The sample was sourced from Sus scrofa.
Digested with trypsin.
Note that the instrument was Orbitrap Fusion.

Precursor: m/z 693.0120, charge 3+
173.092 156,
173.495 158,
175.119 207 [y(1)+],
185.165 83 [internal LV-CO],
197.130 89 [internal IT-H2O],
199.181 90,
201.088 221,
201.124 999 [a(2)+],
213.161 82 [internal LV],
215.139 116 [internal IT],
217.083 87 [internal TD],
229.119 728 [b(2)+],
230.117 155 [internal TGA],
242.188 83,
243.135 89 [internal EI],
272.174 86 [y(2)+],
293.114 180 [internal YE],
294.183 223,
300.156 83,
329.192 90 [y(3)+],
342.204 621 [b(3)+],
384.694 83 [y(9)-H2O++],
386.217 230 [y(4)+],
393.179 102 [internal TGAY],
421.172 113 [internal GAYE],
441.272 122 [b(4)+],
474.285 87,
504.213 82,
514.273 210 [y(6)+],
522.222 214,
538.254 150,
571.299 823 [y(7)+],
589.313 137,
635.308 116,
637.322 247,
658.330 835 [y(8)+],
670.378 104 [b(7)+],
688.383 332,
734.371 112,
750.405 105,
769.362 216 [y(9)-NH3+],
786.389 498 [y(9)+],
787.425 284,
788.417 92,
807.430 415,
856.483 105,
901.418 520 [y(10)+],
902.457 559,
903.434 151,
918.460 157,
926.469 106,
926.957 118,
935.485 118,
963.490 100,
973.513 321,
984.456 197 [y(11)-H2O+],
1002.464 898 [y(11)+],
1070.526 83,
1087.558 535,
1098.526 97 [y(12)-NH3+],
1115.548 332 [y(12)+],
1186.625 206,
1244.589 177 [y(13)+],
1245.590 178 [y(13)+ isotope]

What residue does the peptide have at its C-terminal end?
Arginine, R.

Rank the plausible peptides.
DLLVTGAYEITDQSGGAGGPR - very high

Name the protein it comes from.
GOLD domain-containing protein (A0A8D1F049), residues 51 to 71 (shared; other genes: 1).

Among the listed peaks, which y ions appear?
y1, y2, y3, y4, y6, y7, y8, y9, y10, y11, y12 and y13.